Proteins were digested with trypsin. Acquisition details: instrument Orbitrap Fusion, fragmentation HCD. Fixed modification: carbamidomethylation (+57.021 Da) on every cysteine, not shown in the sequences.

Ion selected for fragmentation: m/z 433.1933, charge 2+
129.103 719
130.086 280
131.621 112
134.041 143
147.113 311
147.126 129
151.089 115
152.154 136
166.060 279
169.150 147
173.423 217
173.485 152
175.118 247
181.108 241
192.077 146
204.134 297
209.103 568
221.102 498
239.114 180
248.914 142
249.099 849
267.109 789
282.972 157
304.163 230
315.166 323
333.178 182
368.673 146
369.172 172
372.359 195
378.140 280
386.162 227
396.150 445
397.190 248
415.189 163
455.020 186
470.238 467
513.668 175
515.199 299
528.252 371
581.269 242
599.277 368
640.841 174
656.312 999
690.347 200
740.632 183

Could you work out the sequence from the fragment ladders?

Neutral mass 864.372 Da (precursor m/z 433.1933, 2+).

y-ion series, C-terminus onward, starting at 19.018 (water plus a proton):
y1 147.113: +128.095 = K
y2 204.134: +57.021 = G
y3 333.178: +129.044 = E
y4 470.238: +137.060 = H
y5 599.277: +129.039 = E
How far from the last y ion to MH+? 266.10 = a gap, perhaps E + H

b ladder, read from the N-terminal end, beginning with a proton (1.007):
b2 267.109: +266.102 = a gap, perhaps E + H
b3 396.150: +129.041 = E

What the steps support is <gap 266.102>EHEGK; they leave the rest open.

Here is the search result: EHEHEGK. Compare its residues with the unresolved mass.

EH accounts for the 266.102 gap (calc. 266.102).
Calculated mass 864.373 Da; observed 864.372 Da.

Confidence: 99%
Fragment annotation:
mz,ion
147.113,y1
204.134,y2
333.178,y3
470.238,y4
599.277,y5
368.673,y6^2+
267.109,b2
396.150,b3
129.103,y1-H2O
130.086,y1-NH3
315.166,y3-H2O
581.269,y5-H2O
249.099,b2-H2O
378.140,b3-H2O
515.199,b4-H2O
239.114,a2